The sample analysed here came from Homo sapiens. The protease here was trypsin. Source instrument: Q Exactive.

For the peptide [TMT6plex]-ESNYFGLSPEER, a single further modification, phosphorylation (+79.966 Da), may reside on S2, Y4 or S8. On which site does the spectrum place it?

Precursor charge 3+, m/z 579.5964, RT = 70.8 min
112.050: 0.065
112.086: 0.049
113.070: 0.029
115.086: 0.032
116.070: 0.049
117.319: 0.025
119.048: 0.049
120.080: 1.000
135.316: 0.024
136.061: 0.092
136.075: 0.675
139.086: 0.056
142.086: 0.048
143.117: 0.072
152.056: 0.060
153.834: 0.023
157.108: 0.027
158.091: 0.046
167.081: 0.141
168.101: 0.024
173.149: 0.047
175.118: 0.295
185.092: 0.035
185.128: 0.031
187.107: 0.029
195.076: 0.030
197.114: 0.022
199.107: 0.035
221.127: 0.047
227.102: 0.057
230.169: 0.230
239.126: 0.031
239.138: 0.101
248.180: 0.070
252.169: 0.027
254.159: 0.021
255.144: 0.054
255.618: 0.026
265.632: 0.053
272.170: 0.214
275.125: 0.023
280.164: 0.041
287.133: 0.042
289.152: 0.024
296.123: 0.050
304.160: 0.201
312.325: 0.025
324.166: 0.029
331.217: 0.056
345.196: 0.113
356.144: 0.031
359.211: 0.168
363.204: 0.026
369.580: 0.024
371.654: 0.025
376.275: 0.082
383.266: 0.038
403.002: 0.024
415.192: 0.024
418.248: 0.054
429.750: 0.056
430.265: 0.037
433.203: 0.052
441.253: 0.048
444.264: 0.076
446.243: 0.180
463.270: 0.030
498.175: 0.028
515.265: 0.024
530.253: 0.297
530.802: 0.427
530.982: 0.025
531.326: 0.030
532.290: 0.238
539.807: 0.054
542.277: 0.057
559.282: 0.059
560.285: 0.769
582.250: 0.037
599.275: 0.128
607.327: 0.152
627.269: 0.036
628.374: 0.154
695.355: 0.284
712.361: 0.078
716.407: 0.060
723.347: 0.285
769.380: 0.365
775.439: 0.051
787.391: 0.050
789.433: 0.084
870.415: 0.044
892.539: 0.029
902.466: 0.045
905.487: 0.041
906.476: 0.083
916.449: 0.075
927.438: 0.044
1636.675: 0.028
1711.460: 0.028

The modification lies on S8, hence [TMT6plex]-ESNYFGLS[Phospho]PEER. The ions b4 at 723.347, b5 at 870.415 and b6 at 927.438 fit S8 and not Y4. S8 accounts for b2 at 446.243, b3 at 560.285 and b4 at 723.347, which S2 cannot do.

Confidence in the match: high, 99%
Fragment assignments: immonium R-NH3 112.086, immonium F 120.080, immonium Y 136.075, y1-H2O 157.108, y1-NH3 158.091, y1 175.118, int PE-CO 199.107, int PE 227.102, whole tag 230.169, y4++ 265.632, y2-NH3 287.133, y2 304.160, a1 331.217, int PEE 356.144, b1 359.211, y3-H2O 415.192, a2 418.248, y3 433.203, b2 446.243, y4 530.253, a3 532.290, b3-H2O 542.277, b3 560.285, y5-H3PO4 599.275, a4 695.355, y6-H3PO4 712.361, b4 723.347, y7-H3PO4 769.380, b5 870.415, y8-H3PO4 916.449, b6 927.438